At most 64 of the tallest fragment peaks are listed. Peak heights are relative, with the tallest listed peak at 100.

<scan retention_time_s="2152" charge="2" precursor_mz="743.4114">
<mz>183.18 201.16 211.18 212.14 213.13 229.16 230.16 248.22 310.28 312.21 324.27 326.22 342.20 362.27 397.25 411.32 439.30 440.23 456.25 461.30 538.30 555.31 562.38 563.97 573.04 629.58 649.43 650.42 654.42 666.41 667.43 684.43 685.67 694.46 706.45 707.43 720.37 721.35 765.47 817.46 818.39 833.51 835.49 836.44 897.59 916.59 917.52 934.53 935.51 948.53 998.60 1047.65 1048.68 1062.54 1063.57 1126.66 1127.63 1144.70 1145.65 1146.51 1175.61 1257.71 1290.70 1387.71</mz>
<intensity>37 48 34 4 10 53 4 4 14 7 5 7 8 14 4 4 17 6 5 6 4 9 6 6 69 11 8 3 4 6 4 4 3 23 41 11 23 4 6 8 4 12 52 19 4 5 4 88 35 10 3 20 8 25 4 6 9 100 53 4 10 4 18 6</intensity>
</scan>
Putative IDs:
  DILPIVEGSTVNTK, probability 0.99
PTMs: none; Formula: C65H112N16O23; Bonds covered: 11 of 13; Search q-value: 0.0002; Measured neutral mass: 1484.808 Da
Fragment assignments: {"201.16": "a2", "211.18": "b2-H2O", "229.16": "b2", "248.22": "y2", "324.27": "b3-H2O", "342.20": "b3", "362.27": "y3", "411.32": "a4", "439.30": "b4", "440.23": "b4 iso1", "461.30": "y4", "562.38": "y5", "563.97": "y11-H2O++", "573.04": "y11++", "629.58": "y12++", "649.43": "y6", "650.42": "y6 iso1", "706.45": "y7", "707.43": "y7 iso1", "817.46": "y8-H2O", "835.49": "y8", "836.44": "y8 iso1", "916.59": "y9-H2O", "934.53": "y9", "935.51": "y9 iso1", "1047.65": "y10", "1048.68": "y10 iso1", "1126.66": "y11-H2O", "1127.63": "y11-NH3", "1144.70": "y11", "1145.65": "y11 iso1", "1257.71": "y12"}

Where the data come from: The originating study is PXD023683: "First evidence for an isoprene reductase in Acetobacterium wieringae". Sample details: organism: enrichment culture (Acetobacterium wieringae and Comamonas sp.); material: cells; medium: H2/bicarbonate minimal medium; treatment: no isoprene; time: 10 days. Proteins were subjected to digestion with trypsin. Which instrument and fragmentation? Orbitrap Fusion Lumos and HCD. Fragments were measured at unit resolution, so match them within 0.5 m/z.